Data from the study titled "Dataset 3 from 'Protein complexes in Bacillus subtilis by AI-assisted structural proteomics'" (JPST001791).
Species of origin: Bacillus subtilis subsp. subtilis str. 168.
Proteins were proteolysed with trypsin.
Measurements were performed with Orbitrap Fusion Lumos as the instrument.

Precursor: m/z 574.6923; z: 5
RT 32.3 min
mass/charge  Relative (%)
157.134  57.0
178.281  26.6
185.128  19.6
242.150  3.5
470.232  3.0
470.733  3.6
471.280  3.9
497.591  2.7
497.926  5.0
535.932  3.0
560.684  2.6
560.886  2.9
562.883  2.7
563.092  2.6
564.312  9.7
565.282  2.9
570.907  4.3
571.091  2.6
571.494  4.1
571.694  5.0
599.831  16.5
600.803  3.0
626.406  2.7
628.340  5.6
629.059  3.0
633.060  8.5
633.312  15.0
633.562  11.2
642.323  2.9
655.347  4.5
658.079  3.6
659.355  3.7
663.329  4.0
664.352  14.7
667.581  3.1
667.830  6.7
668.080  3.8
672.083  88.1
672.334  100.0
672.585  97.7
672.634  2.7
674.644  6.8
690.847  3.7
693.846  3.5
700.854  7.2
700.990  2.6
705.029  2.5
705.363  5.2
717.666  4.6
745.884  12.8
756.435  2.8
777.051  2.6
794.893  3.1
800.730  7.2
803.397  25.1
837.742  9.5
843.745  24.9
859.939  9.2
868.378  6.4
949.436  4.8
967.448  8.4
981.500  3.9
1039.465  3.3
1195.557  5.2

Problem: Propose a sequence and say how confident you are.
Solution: AIGVEATHEGSVLDYEAADGKKPLENR
Estimated confidence: confident

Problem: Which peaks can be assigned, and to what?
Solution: 157.134 -> a2, 185.128 -> b2, 242.150 -> b3, 471.280 -> y8^2, 497.591 -> y13^3, 535.932 -> y14^3, 564.312 -> y10^2, 571.091 -> precursor-H2O^5, 599.831 -> y11^2, 628.340 -> y5, 655.347 -> y12-H2O^2, 664.352 -> y12^2, 745.884 -> y13^2, 756.435 -> y6, 777.051 -> y21^3, 800.730 -> y22^3, 803.397 -> y14^2, 843.745 -> y23^3, 859.939 -> y15^2, 981.500 -> y18^2

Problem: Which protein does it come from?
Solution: Choline dehydrogenase (gbsB, P71017), residues 116 to 142.